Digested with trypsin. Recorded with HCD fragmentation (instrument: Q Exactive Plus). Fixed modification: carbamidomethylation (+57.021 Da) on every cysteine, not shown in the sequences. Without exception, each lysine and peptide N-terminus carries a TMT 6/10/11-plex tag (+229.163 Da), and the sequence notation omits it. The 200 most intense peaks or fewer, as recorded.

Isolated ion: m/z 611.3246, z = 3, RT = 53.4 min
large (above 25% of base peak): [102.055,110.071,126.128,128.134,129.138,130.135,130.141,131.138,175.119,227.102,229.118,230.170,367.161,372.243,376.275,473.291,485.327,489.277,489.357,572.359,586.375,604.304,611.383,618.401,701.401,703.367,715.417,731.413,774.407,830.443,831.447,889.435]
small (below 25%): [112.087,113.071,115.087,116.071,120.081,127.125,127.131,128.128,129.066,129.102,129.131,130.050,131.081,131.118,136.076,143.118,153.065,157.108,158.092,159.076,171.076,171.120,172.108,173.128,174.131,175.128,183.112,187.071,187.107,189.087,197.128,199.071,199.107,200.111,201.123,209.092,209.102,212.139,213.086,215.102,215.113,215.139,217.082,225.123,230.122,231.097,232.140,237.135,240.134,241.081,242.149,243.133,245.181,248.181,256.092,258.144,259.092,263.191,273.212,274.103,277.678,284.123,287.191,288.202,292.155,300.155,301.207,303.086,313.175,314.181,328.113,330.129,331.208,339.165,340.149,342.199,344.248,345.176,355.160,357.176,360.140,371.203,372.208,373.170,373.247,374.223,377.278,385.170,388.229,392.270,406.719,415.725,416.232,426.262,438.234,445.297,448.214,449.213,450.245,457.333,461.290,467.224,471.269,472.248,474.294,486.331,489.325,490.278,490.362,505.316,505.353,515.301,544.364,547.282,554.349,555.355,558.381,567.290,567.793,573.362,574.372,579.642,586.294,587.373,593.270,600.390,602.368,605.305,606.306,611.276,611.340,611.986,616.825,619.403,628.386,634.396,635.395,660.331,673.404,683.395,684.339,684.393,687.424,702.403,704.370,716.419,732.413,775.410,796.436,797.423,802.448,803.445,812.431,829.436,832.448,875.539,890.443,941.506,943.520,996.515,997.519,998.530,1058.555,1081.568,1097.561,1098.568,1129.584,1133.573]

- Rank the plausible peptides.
  1. AALSEELDAVDTGVGR - 99%

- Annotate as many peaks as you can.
  102.055: immonium E, 112.087: immonium R-NH3, 126.128: reporter, 127.125: reporter, 127.131: reporter, 128.128: reporter, 128.134: reporter, 129.131: reporter, 129.138: reporter, 130.135: reporter, 130.141: reporter, 131.138: reporter, 157.108: y1-H2O, 158.092: y1-NH3, 175.119: y1, 215.113: y2-NH3, 230.170: tag ion, 232.140: y2, 240.134: internal TGV-H2O, 256.092: internal DTG-H2O, 258.144: internal TGV, 273.212: a1, 274.103: internal DTG, 300.155: internal LDA, 301.207: b1, 331.208: y3, 344.248: a2, 371.203: y4-NH3, 372.243: b2, 373.170: internal VDTG, 373.247: b2 M+1, 388.229: y4, 457.333: a3, 471.269: y5-H2O, 472.248: y5-NH3, 485.327: b3, 486.331: b3 M+1, 489.277: y5, 490.278: y5 M+1, 544.364: a4, 554.349: b4-H2O, 555.355: b4-H2O M+1, 572.359: b4, 573.362: b4 M+1, 586.294: y6-H2O, 604.304: y6, 605.305: y6 M+1, 606.306: y6 M+2, 673.404: a5, 683.395: b5-H2O, 684.393: b5-H2O M+1, 701.401: b5, 702.403: b5 M+1, 703.367: y7, 704.370: y7 M+1, 774.407: y8, 775.410: y8 M+1, 802.448: a6, 803.445: a6 M+1, 812.431: b6-H2O, 830.443: b6, 831.447: b6 M+1, 832.448: b6 M+2, 889.435: y9, 890.443: y9 M+1, 943.520: b7, 1058.555: b8, 1129.584: b9